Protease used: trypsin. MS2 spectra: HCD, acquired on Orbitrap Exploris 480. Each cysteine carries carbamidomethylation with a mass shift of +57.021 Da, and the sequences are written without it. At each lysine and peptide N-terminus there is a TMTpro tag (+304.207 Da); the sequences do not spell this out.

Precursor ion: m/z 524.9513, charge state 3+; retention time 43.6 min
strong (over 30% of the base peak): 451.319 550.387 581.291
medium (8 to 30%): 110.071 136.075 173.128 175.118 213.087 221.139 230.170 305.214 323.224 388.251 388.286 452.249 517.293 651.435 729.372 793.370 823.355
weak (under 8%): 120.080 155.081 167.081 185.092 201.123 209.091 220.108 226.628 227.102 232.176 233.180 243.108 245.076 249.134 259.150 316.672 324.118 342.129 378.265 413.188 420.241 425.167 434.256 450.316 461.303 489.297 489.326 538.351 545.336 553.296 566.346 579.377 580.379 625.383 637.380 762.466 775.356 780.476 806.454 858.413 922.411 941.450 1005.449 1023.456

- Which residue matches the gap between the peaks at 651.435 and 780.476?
  The gap equals 129.041 and corresponds to glutamate (E), which has a residue mass of 129.043.

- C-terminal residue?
  Lysine, K.

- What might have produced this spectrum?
  M[Oxidation]EPDETVK
Assignment confidence: secure

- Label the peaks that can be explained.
  451.32 [y1], 550.39 [y2], 651.44 [y3], 780.48 [y4], 452.25 [b1], 581.29 [b2], 793.37 [b4], 922.41 [b5], 1023.46 [b6], 762.47 [y4-H2O], 517.29 [b2-CH4SO], 729.37 [b4-CH4SO], 775.36 [b4-H2O], 858.41 [b5-CH4SO], 1005.45 [b6-H2O], 553.30 [a2], 173.13 [internal-TV-CO], 185.09 [internal-PD-CO], 201.12 [internal-TV], 209.09 [internal-EP-H2O], 213.09 [internal-PD], 227.10 [internal-EP], 245.08 [internal-DE], 324.12 [internal-EPD-H2O], 342.13 [internal-EPD], 305.21 [whole tag]

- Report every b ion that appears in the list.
  b1, b2, b4, b5 and b6.

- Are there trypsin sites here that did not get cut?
  No.